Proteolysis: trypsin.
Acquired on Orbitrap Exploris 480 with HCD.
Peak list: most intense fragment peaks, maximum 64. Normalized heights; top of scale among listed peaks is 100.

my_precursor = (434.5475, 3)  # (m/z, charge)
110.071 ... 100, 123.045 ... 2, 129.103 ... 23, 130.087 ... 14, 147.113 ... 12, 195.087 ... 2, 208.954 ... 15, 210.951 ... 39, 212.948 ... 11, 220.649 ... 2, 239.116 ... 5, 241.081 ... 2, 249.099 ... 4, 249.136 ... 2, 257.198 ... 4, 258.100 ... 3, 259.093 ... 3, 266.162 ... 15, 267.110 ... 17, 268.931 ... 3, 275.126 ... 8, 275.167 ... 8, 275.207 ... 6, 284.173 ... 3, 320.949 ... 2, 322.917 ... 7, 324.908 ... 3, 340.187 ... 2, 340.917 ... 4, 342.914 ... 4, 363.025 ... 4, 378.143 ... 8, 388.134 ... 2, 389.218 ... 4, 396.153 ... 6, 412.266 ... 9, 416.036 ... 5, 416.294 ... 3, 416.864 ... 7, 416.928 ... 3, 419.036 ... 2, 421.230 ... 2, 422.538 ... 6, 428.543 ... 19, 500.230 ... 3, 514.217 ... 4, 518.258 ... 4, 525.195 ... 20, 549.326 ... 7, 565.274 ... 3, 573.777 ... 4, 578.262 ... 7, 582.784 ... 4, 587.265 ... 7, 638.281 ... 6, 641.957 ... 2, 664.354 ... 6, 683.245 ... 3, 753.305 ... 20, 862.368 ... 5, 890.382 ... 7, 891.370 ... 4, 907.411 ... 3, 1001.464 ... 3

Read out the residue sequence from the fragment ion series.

Precursor (3+) at m/z 434.5475: neutral mass 1300.621 Da.

Series: y; read from: C-terminus; start: water plus a proton (19.018):
y1 147.113: +128.095 = K
y2 275.207: +128.094 = K
y3 412.266: +137.059 = H
y4 549.326: +137.060 = H
y5 664.354: +115.028 = D
MH+ minus the last y ion: 637.27 = an unassigned stretch

The b series goes from the N-terminus, and its starting value is a proton (1.007):
b2 267.110: +266.103 = a gap that may be E + H (this step gives no order)
b3 396.153: +129.043 = E
b4 525.195: +129.042 = E
b5 638.281: +113.086 = L/I
b6 753.305: +115.024 = D

Partial sequence: [266.103 Da]EELDHHKK. L = Leu or Ile.

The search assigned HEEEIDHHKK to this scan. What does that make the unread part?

HE weighs 266.102, for the gap of 266.103.
Total: 1300.616 Da calculated, 1300.621 Da from the precursor.

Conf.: very high, 99%
Identified fragments: 147.11 -> y1, 275.21 -> y2, 412.27 -> y3, 549.33 -> y4, 275.17 -> y4(2+), 664.35 -> y5, 389.22 -> y6(2+), 518.26 -> y8(2+), 582.78 -> y9(2+), 267.11 -> b2, 396.15 -> b3, 525.20 -> b4, 638.28 -> b5, 753.31 -> b6, 514.22 -> b8(2+), 578.26 -> b9(2+), 129.10 -> y1-H2O, 130.09 -> y1-NH3, 257.20 -> y2-H2O, 573.78 -> y9-H2O(2+), 249.10 -> b2-H2O, 378.14 -> b3-H2O, 239.12 -> a2, 428.54 -> precursor-H2O(3+), 241.08 -> internal-EE-H2O, 259.09 -> internal-EE, 266.16 -> internal-HK, 275.13 -> internal-HH, 388.13 -> internal-EEE, 110.07 -> immonium H